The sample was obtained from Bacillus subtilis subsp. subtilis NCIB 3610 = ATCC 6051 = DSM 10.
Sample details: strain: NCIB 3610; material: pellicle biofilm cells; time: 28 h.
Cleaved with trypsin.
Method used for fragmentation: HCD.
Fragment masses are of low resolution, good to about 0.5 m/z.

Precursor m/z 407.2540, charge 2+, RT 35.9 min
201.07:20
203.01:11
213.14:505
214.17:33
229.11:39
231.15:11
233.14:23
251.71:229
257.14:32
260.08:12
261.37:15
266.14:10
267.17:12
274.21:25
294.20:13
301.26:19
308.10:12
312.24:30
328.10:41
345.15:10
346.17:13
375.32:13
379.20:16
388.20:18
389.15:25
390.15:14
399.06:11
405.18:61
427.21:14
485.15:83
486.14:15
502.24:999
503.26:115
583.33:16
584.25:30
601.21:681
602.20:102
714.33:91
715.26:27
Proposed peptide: VIVPMVR 99%
PTMs: none
Formula: C37H68N10O8S
Theoretical neutral mass: 812.4942 Da
Intensity explained: 88%
Bond coverage: 5 of 6
Source protein: UPF0699 transmembrane protein YdbS (ydbS, P96615)
Protein's organism: Bacillus subtilis
Observed mass: 812.493 Da
Matched peaks:
213.14: b2
251.71: y4(2+)
257.14: y2-17
274.21: y2
312.24: b3
405.18: y3
485.15: y4-17
486.14: y4-17+i
502.24: y4
503.26: y4+i
584.25: y5-17
601.21: y5
602.20: y5+i
714.33: y6
715.26: y6+i